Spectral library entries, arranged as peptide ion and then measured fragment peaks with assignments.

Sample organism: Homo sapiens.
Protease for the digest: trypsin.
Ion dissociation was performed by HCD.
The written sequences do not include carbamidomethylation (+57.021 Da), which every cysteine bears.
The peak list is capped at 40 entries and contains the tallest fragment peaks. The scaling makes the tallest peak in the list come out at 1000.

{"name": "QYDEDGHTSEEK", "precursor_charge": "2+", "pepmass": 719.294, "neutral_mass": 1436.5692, "m_z": [102.055, 104.665, 110.071, 129.102, 130.087, 136.076, 137.103, 137.117, 147.113, 155.127, 159.228, 201.088, 202.084, 206.509, 245.076, 246.123, 247.108, 258.145, 259.092, 264.135, 275.102, 276.154, 387.188, 492.232, 550.167, 593.278, 658.601, 679.774, 692.265, 692.780, 701.278, 701.776, 709.780, 710.287, 710.784, 787.359, 902.384, 1145.386, 1146.438, 1462.022], "y": [50, 27, 47, 151, 51, 47, 28, 142, 140, 47, 34, 42, 30, 28, 36, 45, 207, 167, 28, 154, 55, 194, 30, 63, 34, 119, 34, 37, 48, 43, 168, 255, 34, 537, 1000, 152, 52, 49, 159, 36], "assignment": ["imm(E)", "", "imm(H)", "y1-18", "y1-17", "imm(Y)", "", "", "y1", "", "", "", "", "", "internal-DE", "", "", "y2-18", "internal-EE", "a2", "b2-17", "y2", "y3-18", "y4", "", "y5", "", "", "", "", "", "", "", "prec-18^2+", "prec-17^2+", "y7", "y8", "", "", ""]}
Probability: 99%

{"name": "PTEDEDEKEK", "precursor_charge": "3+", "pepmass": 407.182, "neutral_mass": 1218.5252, "m_z": [102.055, 129.103, 130.087, 140.071, 147.113, 171.113, 181.097, 185.092, 199.072, 199.108, 203.103, 213.087, 227.066, 231.098, 240.135, 245.077, 258.145, 267.150, 276.155, 294.904, 295.930, 303.037, 310.141, 312.872, 346.125, 380.179, 387.186, 404.251, 443.178, 446.698, 502.215, 515.284, 533.295, 552.738, 561.744, 572.223, 648.323, 687.244, 777.364, 892.390], "y": [330, 512, 183, 77, 229, 242, 80, 69, 61, 191, 391, 84, 83, 201, 248, 134, 1000, 166, 113, 86, 64, 90, 66, 141, 108, 201, 69, 141, 331, 78, 261, 80, 141, 80, 252, 66, 155, 128, 107, 310], "assignment": ["imm(E)", "y1-18", "y1-17", "", "y1", "a2", "b2-18", "", "", "b2", "internal-TE-28", "internal-TE-18", "internal-ED-18", "internal-TE", "", "internal-ED", "y2-18", "y4^2+", "y2", "", "", "", "b3-18", "", "internal-TED", "y6-18^2+", "internal-EKE", "y3", "b4", "y7^2+", "y8-18^2+", "y4-18", "y4", "y9-18^2+", "y9^2+", "b5", "y5", "b6", "y6", "y7"]}
Probability: 99%

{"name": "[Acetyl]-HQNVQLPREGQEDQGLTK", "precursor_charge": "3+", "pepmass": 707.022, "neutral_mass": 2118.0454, "m_z": [129.102, 130.086, 147.113, 152.082, 180.076, 230.150, 248.160, 262.131, 308.134, 361.244, 418.267, 422.180, 521.245, 546.322, 641.665, 679.343, 695.345, 701.019, 701.350, 702.012, 735.892, 762.392, 787.361, 799.915, 800.417, 849.439, 849.958, 851.904, 871.419, 871.909, 879.909, 897.960, 906.466, 919.447, 936.462, 936.957, 961.997, 962.467, 970.499, 987.480], "y": [138, 63, 239, 628, 129, 71, 381, 86, 235, 68, 97, 64, 61, 158, 69, 89, 150, 588, 1000, 163, 71, 74, 176, 95, 116, 66, 74, 102, 91, 78, 336, 70, 426, 79, 119, 187, 116, 132, 271, 102], "assignment": ["y1-18", "y1-17", "y1", "a1", "b1", "y2-18", "y2", "", "b2", "y3", "y4", "b3", "b4", "y5", "", "y12^2+", "", "prec-18^3+", "prec-17^3+", "", "y13^2+", "b6", "b13^2+", "y14^2+", "y14^2+ 13C", "y15^2+", "", "", "", "", "b15^2+", "y16-17^2+", "y16^2+", "", "b16^2+", "b16^2+ 13C", "y17-17^2+", "", "y17^2+", ""]}
Probability: 99%

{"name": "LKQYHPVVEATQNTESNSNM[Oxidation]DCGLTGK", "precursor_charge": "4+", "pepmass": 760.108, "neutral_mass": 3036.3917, "m_z": [243.133, 299.061, 301.059, 305.182, 411.186, 416.897, 475.288, 483.283, 531.279, 537.281, 547.803, 583.319, 616.311, 624.839, 633.843, 635.318, 670.368, 697.869, 707.845, 728.363, 750.347, 753.702, 754.898, 755.393, 796.412, 805.923, 868.408, 869.923, 870.443, 897.380, 924.948, 989.474, 1011.425, 1096.931, 1097.437, 1098.457, 1212.519, 1282.505, 1299.522, 1374.531], "y": [93, 184, 111, 584, 203, 112, 91, 99, 300, 285, 103, 233, 198, 110, 195, 248, 456, 321, 224, 166, 419, 223, 209, 239, 199, 91, 1000, 232, 110, 187, 266, 204, 258, 94, 266, 287, 93, 94, 267, 217], "assignment": ["", "", "", "y3", "", "", "y5", "b8^2+", "", "b14^3+", "b9^2+", "b10^2+", "", "b11-18^2+", "b11^2+", "y6", "b5", "b12^2+", "", "", "y7", "", "b13^2+", "", "b14-18^2+", "", "", "", "", "y8", "", "", "y9", "", "", "y10", "", "y12-17", "y12", ""]}
Probability: 99%